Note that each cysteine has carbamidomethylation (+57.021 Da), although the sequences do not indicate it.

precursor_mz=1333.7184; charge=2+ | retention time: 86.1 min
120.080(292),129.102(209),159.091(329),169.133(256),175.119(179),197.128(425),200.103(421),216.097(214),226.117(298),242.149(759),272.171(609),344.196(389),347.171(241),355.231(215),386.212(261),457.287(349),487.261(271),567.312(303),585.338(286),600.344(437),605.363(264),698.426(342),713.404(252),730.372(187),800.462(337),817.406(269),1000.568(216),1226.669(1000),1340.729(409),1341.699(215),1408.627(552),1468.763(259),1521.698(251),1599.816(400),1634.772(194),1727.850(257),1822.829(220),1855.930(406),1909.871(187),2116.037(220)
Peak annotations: y1 +R (175.119) | y2 +P (272.171) | y3 +N (386.212) | y4 +T (487.261) | y5 +L (600.344) | y7 +SI (800.462) | y9 +SL (1000.568) | y11 +PE (1226.669) | y12 +N (1340.729) | y13 +Q (1468.763) | y14 +M (1599.816) | y15 +Q (1727.850) | y16 +Q (1855.930) | b2 +LQ (242.149) | b3 +L (355.231) | b6 +PVF (698.426) | int PV-28 (169.133) | int PV (197.128) | int TN (216.097) | int PVF (344.196) | int PVFLQ (585.338) | imm. F (120.080)
Putative IDs: {"LQLPVFLQQMQNPESLSILTNPR": 0.99}
Modifications: none
Theoretical neutral mass: 2665.4262 Da
Explained intensity: 62%
Observed mass: 2665.422 Da

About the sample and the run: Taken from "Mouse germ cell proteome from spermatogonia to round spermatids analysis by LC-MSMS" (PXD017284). This one is from Mus musculus. Recorded for this sample: material: male germ cells; fraction: fraction 5. Enzyme used for proteolysis: trypsin. The spectra come from Q Exactive HF, and fragmentation was by HCD.